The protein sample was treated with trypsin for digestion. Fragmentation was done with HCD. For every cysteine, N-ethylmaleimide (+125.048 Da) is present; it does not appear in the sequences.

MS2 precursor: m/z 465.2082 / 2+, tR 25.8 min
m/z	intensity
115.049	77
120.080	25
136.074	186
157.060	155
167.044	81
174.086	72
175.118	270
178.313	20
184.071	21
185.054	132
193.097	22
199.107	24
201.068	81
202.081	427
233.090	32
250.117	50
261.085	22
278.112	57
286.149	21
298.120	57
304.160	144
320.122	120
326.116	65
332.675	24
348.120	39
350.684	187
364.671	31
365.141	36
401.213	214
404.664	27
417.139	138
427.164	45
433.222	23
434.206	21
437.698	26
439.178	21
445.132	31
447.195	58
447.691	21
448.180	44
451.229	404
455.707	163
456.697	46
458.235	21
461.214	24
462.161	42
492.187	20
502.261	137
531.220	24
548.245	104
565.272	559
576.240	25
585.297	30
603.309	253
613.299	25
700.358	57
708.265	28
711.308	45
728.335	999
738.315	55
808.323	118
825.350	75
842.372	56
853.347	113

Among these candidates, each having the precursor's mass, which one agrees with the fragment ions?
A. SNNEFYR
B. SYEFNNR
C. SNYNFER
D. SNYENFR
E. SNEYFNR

Pick C, SNYNFER.

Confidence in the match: 0.99
Peak assignments: 175.118 = y1, 304.160 = y2, 451.229 = y3, 565.272 = y4, 728.335 = y5, 364.671 = y5²⁺, 842.372 = y6, 202.081 = b2, 365.141 = b3, 286.149 = y2-H2O, 433.222 = y3-H2O, 434.206 = y3-NH3, 548.245 = y4-NH3, 711.308 = y5-NH3, 825.350 = y6-NH3, 184.071 = b2-H2O, 185.054 = b2-NH3, 348.120 = b3-NH3, 462.161 = b4-NH3, 174.086 = a2, 456.697 = precursor-NH3²⁺, 250.117 = internal NY-CO, 278.112 = internal NY, 120.080 = immonium F, 136.074 = immonium Y